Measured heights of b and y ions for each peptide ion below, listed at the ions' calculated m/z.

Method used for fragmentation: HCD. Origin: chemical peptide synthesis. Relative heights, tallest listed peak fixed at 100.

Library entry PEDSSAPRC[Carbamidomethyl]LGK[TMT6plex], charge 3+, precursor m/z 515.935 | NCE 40
227.103 22 b2+
342.130 14 b3+
376.276 15 y1+
429.162 1 b4+
431.760 2 y5++
433.297 37 y2+
480.287 24 y6++
515.805 15 y7++
546.381 16 y3+
559.321 21 y8++
602.837 100 y9++
660.351 82 y10++
706.412 26 y4+
724.872 84 y11++

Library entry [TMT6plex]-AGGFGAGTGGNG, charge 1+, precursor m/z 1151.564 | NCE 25
301.207 35 b1+
415.250 13 b3+
462.194 18 y6+
562.319 72 b4+
619.340 32 b5+
690.377 100 b6+
747.399 40 b7+
848.446 96 b8+
851.364 25 y11+
905.468 40 b9+
962.489 49 b10+
1076.532 78 b11+

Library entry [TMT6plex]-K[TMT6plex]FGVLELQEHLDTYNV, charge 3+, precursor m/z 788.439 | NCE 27
232.129 38 y2+
445.797 38 b4++
496.240 17 y4+
502.339 25 b5++
566.860 50 b6++
687.431 21 b8++
751.953 100 b9++
820.482 63 b10++
877.024 46 b11++
934.538 54 b12++
985.062 25 b13++

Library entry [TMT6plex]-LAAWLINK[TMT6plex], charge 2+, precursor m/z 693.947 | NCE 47
343.254 83 b1+
376.276 40 y1+
414.291 98 b2+
485.328 100 b3+
490.319 40 y2+
603.403 24 y3+
671.408 45 b4+
716.487 11 y4+
784.492 19 b5+
897.576 3 b6+
902.566 3 y5+
1044.640 2 y7+

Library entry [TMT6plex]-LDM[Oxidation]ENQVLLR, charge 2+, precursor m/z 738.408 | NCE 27
175.119 67 y1+
288.203 4 y2+
343.254 38 b1+
401.287 6 y3+
458.281 100 b2+
500.355 6 y4+
628.414 4 y5+
734.359 16 b4+
742.457 22 y6+
848.402 4 b5+
871.500 7 y7+
976.461 10 b6+
1018.535 26 y8+
1075.529 14 b7+
1133.562 10 y9+
1188.613 9 b8+
1301.697 9 b9+

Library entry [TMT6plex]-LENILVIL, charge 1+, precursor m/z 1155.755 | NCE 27
343.254 8 b1+
472.297 14 b2+
586.340 23 b3+
699.424 52 b4+
812.508 76 b5+
911.576 100 b6+
1024.660 53 b7+

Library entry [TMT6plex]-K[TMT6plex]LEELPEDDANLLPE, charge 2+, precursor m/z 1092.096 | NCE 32
245.113 28 y2+
358.197 3 y3+
587.428 3 b1+
649.392 5 b7++
700.512 2 b2+
706.906 16 b8++
764.419 31 b9++
799.938 33 b10++
829.555 3 b3+
856.959 100 b11++
913.501 38 b12++
958.597 8 b4+
970.043 6 b13++
1071.681 13 b5+